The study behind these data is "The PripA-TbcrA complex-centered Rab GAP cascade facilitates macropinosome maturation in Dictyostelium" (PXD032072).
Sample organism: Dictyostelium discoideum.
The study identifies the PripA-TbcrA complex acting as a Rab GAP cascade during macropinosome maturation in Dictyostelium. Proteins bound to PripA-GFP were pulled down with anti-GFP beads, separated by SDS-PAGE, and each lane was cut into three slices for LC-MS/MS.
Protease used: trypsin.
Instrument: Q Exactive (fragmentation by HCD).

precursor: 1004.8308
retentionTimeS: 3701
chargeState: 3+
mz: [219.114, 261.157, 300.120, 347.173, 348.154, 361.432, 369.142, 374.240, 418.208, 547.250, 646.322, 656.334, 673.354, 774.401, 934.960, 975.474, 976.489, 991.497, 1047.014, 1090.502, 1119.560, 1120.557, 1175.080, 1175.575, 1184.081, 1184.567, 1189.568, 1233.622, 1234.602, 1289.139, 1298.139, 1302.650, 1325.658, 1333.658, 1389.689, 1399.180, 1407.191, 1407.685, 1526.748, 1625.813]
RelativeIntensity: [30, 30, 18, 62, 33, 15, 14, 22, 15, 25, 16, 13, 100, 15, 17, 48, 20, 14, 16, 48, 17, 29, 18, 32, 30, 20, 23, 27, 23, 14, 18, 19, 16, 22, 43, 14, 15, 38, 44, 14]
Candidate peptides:
- AQFAEVQEQLN[+0.9840]QVHSLVDSNTPSDLNK | 0.80
- AQFAEVQEQLNQ[+0.9840]VHSLVDSNTPSDLNK | 0.10
The peaks do not settle the modification site.
Source protein: PH domain-containing protein DDB_G0275795 (DDB_G0275795, Q1ZXL0)
Taxon: Dictyostelium discoideum
Precursor neutral mass: 3011.471 Da
Identified fragments for the leading candidate:
219.114,internal FA
261.157,y2
300.120,internal PSD
347.173,b3
348.154,internal FAE
374.240,y3
418.208,b4
547.250,b5
646.322,b6
656.334,y6-NH3
673.354,y6
774.401,y7
934.960,y17^2
975.474,y9
991.497,y18^2
1047.014,y19-NH3^2
1090.502,y10
1175.080,y21-H2O^2
1175.575,y21-NH3^2
1184.081,y21^2
1189.568,y11
1233.622,y22^2
1289.139,y23-H2O^2
1298.139,y23^2
1302.650,y12
1333.658,y24^2
1389.689,y13
1407.191,y25^2
1407.685,y25^2 iso1
1526.748,y14
1625.813,y15